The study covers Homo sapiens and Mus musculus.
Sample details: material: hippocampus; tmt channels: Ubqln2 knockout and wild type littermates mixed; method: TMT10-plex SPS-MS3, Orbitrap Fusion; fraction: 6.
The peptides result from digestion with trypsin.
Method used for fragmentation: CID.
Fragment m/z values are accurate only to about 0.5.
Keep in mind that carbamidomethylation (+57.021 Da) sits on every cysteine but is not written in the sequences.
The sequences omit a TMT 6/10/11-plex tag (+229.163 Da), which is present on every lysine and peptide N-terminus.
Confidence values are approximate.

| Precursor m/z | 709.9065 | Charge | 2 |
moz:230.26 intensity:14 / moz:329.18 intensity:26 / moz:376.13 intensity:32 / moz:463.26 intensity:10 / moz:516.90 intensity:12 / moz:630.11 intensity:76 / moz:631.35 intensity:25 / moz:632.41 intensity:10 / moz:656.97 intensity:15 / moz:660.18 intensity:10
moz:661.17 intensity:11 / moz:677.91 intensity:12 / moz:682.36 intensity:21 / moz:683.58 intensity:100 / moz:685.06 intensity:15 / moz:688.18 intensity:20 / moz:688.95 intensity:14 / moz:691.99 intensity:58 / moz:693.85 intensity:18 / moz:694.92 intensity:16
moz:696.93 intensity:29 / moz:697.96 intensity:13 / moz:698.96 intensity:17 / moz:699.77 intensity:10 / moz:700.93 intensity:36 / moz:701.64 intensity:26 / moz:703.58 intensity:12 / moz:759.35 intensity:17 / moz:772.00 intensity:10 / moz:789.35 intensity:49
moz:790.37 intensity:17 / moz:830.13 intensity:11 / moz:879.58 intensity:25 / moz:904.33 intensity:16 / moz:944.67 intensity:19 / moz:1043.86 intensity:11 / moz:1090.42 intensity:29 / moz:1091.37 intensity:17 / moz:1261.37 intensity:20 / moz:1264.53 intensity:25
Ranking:
1) VWDEANVK (99%)
Chemical formula: C59[13C]8H105N13[15N]2O18 | Precursor error: +0.9 ppm | Share of listed intensity explained: 35% | Source protein: Serine dehydratase-like (Sdsl, Q8R238) | Location: 119-126 | Order taken from the database: A5-V7
Fragment assignments:
moz:230.26 intensity:14 assignment:? / moz:329.18 intensity:26 assignment:b1 / moz:376.13 intensity:32 assignment:y1 / moz:463.26 intensity:10 assignment:? / moz:516.90 intensity:12 assignment:? / moz:630.11 intensity:76 assignment:b3 / moz:631.35 intensity:25 assignment:? / moz:632.41 intensity:10 assignment:? / moz:656.97 intensity:15 assignment:? / moz:660.18 intensity:10 assignment:y4
moz:661.17 intensity:11 assignment:? / moz:677.91 intensity:12 assignment:? / moz:682.36 intensity:21 assignment:? / moz:683.58 intensity:100 assignment:? / moz:685.06 intensity:15 assignment:? / moz:688.18 intensity:20 assignment:? / moz:688.95 intensity:14 assignment:? / moz:691.99 intensity:58 assignment:? / moz:693.85 intensity:18 assignment:? / moz:694.92 intensity:16 assignment:?
moz:696.93 intensity:29 assignment:? / moz:697.96 intensity:13 assignment:? / moz:698.96 intensity:17 assignment:? / moz:699.77 intensity:10 assignment:? / moz:700.93 intensity:36 assignment:parent-H2O²⁺ / moz:701.64 intensity:26 assignment:? / moz:703.58 intensity:12 assignment:? / moz:759.35 intensity:17 assignment:b4 / moz:772.00 intensity:10 assignment:? / moz:789.35 intensity:49 assignment:y5
moz:790.37 intensity:17 assignment:y5 isotope / moz:830.13 intensity:11 assignment:? / moz:879.58 intensity:25 assignment:? / moz:904.33 intensity:16 assignment:y6 / moz:944.67 intensity:19 assignment:? / moz:1043.86 intensity:11 assignment:? / moz:1090.42 intensity:29 assignment:y7 / moz:1091.37 intensity:17 assignment:y7 isotope / moz:1261.37 intensity:20 assignment:? / moz:1264.53 intensity:25 assignment:?